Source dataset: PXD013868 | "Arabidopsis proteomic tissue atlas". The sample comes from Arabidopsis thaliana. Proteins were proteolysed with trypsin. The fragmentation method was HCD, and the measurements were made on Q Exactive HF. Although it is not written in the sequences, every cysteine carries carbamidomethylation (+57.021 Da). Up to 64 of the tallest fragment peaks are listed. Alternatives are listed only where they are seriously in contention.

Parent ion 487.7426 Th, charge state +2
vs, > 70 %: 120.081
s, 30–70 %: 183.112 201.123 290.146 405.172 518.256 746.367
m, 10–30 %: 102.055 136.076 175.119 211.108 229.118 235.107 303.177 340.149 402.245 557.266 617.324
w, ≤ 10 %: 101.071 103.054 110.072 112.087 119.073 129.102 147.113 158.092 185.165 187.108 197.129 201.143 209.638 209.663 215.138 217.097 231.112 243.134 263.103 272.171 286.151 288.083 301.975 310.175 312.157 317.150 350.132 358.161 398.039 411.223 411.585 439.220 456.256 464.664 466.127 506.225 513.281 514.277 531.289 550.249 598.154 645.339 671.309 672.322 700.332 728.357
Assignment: EVEVIDDR
Posterior probability: 99%
Runners-up: none in contention
Theoretical neutral mass: 973.4716 Da
Precursor mass error: -1.0 ppm
Cleavages seen: 6 of 7
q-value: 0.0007
Measured neutral mass: 973.471 Da
Assignments: 518.256 is y4; 201.123 is a2; 290.146 is y2; 405.172 is y3; 746.367 is y6; 175.119 is y1; 211.108 is b2-H2O; 617.324 is y5; 102.055 is a1; 340.149 is b3-H2O; 229.118 is b2; 112.087 is imm(R-NH3); 728.357 is y6-H2O; 439.220 is b4-H2O; 358.161 is b3; 158.092 is y1-NH3